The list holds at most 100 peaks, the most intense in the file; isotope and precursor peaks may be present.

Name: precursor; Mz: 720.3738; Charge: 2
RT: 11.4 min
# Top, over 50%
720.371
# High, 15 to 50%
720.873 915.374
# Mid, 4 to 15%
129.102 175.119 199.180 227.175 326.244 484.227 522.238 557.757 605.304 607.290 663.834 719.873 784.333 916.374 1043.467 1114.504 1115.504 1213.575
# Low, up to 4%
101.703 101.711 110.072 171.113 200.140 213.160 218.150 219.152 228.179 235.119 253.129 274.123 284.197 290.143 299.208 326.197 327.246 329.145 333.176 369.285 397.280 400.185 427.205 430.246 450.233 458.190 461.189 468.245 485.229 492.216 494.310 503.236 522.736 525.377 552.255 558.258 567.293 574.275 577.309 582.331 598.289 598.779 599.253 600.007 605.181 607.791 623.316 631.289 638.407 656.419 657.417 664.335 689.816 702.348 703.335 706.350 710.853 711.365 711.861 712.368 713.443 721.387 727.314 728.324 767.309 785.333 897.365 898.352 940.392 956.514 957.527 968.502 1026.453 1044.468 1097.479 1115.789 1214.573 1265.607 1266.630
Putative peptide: ILVAKMGQDGHDR
ID confidence: near certain, 99%
Competing matches: none found
Mods: none
Chemical formula: C60H102N20O19S
Calculated mass: 1438.7351 Da
Precursor mass error: -1.4 ppm
Share of listed intensity explained: 85%
Bond coverage: 12 of 12
From protein: methylmalonyl-CoA mutase (Amuc_1983, B2UNS8)
Protein positions: 586-598
Order taken from the database: none
Fragment matches:
| m/z | ion |
|---|---|
| 720.371 | parent++ |
| 720.873 | parent++ M+1 |
| 915.374 | y8 |
| 784.333 | y7 |
| 227.175 | b2 |
| 607.290 | y11++ |
| 1114.504 | y10 |
| 1043.467 | y9 |
| 557.757 | y10++ |
| 484.227 | y4 |
| 199.180 | a2 |
| 326.244 | b3 |
| 1213.575 | y11 |
| 522.238 | y9++ |
| 663.834 | y12++ |
| 916.374 | y8 M+1 |
| 175.119 | y1 |
| 1115.504 | y10 M+1 |
| 200.140 | internal AK |
| 607.791 | y11++ M+1 |
| 656.419 | b6 |
| 785.333 | y7 M+1 |
| 711.365 | parent-H2O++ |
| 1044.468 | y9 M+1 |
| 558.258 | y10++ M+1 |
| 711.861 | parent-H2O++ M+1 |
| 664.335 | y12++ M+1 |
| 1214.573 | y11 M+1 |
| 397.280 | b4 |
| 522.736 | y9++ M+1 |
| 599.253 | y5 |
| 727.314 | y6 |
| 284.197 | internal LVA |
| 956.514 | b9 |
| 299.208 | internal VAK |
| 638.407 | b6-H2O |
| 327.246 | b3 M+1 |
| 898.352 | y8-NH3 |
| 485.229 | y4 M+1 |
| 525.377 | b5 |
| 228.179 | b2 M+1 |
| 712.368 | parent-H2O++ M+2 |
| 430.246 | internal VAKM |
| 598.779 | y11-NH3++ |
| 567.293 | b11-NH3++ |
| 290.143 | y2 |
| 369.285 | a4 |
| 657.417 | b6 M+1 |
| 427.205 | y3 |
| 767.309 | y7-NH3 |
| 1097.479 | y10-NH3 |
| 110.072 | H immonium |
| 213.160 | internal LV |
| 713.443 | b7 |
| 598.289 | y11-H2O++ |
| 728.324 | y6 M+1 |
| 458.190 | y8++ |
| 171.113 | internal VA |
| 897.365 | y8-H2O |

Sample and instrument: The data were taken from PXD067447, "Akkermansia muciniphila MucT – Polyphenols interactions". Organism: Akkermansia muciniphila ATCC BAA-835. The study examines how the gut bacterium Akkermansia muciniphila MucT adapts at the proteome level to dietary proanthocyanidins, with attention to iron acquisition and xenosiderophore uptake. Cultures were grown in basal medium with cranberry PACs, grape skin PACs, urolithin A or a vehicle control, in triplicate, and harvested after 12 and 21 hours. Sample conditions: strain: MucT (ATCC BAA-835); material: cells; medium: basal medium; treatment: vehicle control; time: 21 h. The digestion used trypsin. MS instrument: Orbitrap Exploris 480 | fragmentation: HCD.